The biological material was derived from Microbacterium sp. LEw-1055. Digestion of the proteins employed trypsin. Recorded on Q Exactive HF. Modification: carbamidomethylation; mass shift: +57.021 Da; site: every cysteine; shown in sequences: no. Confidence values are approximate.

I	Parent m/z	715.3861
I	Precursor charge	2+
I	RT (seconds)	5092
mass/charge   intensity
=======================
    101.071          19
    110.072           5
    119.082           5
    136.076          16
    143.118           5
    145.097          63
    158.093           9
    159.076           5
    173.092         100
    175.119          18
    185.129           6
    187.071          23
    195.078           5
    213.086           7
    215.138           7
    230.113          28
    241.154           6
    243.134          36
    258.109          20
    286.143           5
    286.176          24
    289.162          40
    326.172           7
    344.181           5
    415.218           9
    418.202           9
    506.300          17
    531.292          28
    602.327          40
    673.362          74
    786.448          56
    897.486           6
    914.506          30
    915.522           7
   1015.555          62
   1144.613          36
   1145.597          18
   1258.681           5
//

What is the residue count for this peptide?
14 residues in total.

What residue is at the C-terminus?
Arginine, symbol R.

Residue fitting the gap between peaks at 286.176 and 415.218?
The match is glutamate (E): gap 129.042, residue mass 129.043.

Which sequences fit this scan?
TALETQLAALEGGR
Probability: 99%
Runners-up: nothing close

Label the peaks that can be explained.
immonium Q 101.071
a(2) 145.097
y(1)-17 158.093
int. EG-28 159.076
b(2) 173.092
y(1) 175.119
int. AL 185.129
int. EG 187.071
int. LE-28 215.138
int. TQ 230.113
int. LE 243.134
b(3) 286.176
y(3) 289.162
int. LET-18 326.172
int. LET 344.181
b(4) 415.218
y(4) 418.202
y(5) 531.292
y(6) 602.327
y(7) 673.362
y(8) 786.448
y(9)-17 897.486
y(9) 914.506
y(10) 1015.555

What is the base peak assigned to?
The ion observed at m/z 173.092 is b(2). It represents the first 2 residues (TA), charge 1+.

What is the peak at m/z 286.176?
m/z 286.176 corresponds to b(3), i.e. the first 3 residues (TAL), charge 1+.

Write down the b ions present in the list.
b2, b3 and b4.